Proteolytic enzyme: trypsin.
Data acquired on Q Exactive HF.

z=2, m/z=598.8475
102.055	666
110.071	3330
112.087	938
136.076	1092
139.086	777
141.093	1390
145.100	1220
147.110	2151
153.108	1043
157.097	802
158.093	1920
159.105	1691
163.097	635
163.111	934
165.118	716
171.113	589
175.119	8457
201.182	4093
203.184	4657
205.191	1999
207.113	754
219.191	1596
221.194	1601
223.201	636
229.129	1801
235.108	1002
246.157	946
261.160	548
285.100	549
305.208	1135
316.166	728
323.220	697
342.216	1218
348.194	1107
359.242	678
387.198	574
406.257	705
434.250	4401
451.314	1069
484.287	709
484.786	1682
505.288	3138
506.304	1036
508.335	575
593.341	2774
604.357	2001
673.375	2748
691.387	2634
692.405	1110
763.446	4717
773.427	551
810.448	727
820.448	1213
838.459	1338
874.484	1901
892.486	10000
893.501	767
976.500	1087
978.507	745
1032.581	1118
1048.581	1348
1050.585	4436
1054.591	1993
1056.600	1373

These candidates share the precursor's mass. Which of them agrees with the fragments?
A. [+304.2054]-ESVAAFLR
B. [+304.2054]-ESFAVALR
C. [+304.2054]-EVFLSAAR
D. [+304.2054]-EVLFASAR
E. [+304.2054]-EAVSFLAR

Best fit: E
Matched b and y ions stand at 5 for A, 5 for B, 4 for C, 4 for D and 12 for E.

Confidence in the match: 99%
Fragment ions: 175.119 is y1; 763.446 is y7; 434.250 is b1; 505.288 is b2; 593.341 is y5; 673.375 is b4-H2O; 691.387 is b4; 604.357 is b3; 158.093 is y1-NH3; 229.129 is y2-NH3; 838.459 is b5; 342.216 is y3-NH3; 820.448 is b5-H2O; 692.405 is y6; 506.304 is y4; 246.157 is y2; 112.087 is imm(R-NH3); 406.257 is a1; 359.242 is y3; 102.055 is imm(E)